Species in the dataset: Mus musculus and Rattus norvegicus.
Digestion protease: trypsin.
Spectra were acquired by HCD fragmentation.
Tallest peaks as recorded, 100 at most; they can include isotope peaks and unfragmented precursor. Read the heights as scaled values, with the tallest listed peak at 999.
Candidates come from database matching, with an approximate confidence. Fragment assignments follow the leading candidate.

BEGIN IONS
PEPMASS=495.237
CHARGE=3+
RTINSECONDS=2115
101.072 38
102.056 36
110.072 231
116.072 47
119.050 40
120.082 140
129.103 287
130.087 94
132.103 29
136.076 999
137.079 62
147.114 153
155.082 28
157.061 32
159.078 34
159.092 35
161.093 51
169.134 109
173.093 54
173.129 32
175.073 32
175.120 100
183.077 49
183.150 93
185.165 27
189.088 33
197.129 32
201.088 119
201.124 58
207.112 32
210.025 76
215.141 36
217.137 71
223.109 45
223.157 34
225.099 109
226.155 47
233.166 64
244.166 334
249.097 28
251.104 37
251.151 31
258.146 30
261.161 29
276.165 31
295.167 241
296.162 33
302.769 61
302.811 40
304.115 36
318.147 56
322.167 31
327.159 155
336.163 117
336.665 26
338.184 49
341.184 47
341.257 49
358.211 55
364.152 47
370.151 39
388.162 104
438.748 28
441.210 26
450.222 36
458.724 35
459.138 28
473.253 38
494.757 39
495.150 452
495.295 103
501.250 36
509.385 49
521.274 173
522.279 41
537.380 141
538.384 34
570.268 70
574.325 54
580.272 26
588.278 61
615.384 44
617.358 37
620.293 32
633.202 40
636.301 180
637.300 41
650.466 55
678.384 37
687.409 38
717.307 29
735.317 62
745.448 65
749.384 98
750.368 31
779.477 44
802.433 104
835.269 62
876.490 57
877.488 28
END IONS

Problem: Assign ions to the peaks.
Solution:
- y1 +K, 147.114
- y2 +P, 244.166
- y3 +N, 358.211
- y4 +Y, 521.274
- y5 +D, 636.301
- y6 +L, 749.384
- b2 +YS, 251.104
- b3 +H, 388.162
- b4 +I, 501.250
- b5 +S, 588.278
- b6 +M(ox), 735.317
- y1-H2O, 129.103
- y1-NH3, 130.087
- y2-H2O, 226.155
- y3-NH3, 341.184
- b3-H2O, 370.151
- b5-H2O, 570.268
- b6-H2O, 717.307
- a2, 223.109
- a4, 473.253
- internal SHI, 338.184
- immonium H, 110.072
- immonium Y, 136.076
- immonium Y 13C, 137.079
- y4 13C, 522.279
- y5 13C, 637.300

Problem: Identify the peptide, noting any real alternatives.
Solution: YSHISM(ox)LDYNPK
How sure: 99%

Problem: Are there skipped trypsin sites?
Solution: None present.

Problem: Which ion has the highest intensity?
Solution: The peak at m/z 136.076 is immonium Y: the immonium ion of tyrosine.

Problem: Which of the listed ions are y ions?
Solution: y1, y2, y3, y4, y5 and y6.

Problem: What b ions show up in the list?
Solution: b2, b3, b4, b5 and b6.